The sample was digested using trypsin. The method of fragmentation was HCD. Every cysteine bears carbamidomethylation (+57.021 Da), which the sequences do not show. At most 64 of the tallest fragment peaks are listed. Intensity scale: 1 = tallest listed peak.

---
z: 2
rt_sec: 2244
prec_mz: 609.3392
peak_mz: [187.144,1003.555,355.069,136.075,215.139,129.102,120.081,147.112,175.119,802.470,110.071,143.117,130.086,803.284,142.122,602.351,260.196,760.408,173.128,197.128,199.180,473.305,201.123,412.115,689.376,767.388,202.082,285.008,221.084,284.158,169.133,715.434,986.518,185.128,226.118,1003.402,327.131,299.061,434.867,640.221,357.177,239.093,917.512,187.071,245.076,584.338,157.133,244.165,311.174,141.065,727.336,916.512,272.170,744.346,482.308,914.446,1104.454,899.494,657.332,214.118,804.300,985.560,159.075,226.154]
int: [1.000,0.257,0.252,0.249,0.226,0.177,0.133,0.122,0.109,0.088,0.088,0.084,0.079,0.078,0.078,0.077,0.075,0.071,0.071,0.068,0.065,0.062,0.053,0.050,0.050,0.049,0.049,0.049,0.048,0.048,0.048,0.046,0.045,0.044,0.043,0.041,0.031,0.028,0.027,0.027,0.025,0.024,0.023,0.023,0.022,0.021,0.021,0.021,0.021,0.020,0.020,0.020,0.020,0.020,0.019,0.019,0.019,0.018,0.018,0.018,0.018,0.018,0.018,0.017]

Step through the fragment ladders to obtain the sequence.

With m/z 609.3392 and charge 2+, the precursor has a neutral mass of 1216.664 Da.

The y-ion series, read from the C-terminus, with a start of 19.018 (water plus a proton):
y1 147.112: +128.094 = K
y2 260.196: +113.084 = L/I
y4 473.305: +213.109 = a gap (could be G + R, or N + V, in either order)
y5 602.351: +129.046 = tentatively E
y6 715.434: +113.083 = L/I
y7 802.470: +87.036 = S
y8 916.512: +114.042 = N
y9 1003.555: +87.043 = S
The whole peptide (MH+) lies 214.12 above the last y ion, matching a gap (could be L/I + T, in either order)

Putting the steps together: {214.12}SNSL{129.046}{213.109}LK. This is not a full sequence. Mass does not tell L from I, so L stands for either.

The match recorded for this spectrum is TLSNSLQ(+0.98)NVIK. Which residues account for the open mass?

Gap 214.12 -> TL (214.132)
Gap 129.046 -> Q(+0.98) (129.043)
Gap 213.109 -> NV (213.111)
Total: 1216.666 Da calculated, 1216.664 Da from the precursor.

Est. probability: 0.95
Explained peaks:
y1	147.11
y2	260.20
y4	473.31
y5	602.35
y6	715.43
y7	802.47
y8	916.51
y9	1003.56
b2	215.14
y1-H2O	129.10
y1-NH3	130.09
y8-NH3	899.49
y9-NH3	986.52
b2-H2O	197.13
b3-H2O	284.16
a2	187.14
int(LS-CO)	173.13
int(LS)	201.12
int(SN)	202.08
int(NV)	214.12
int(LQ(+0.98)N)	357.18
y8 13C	917.51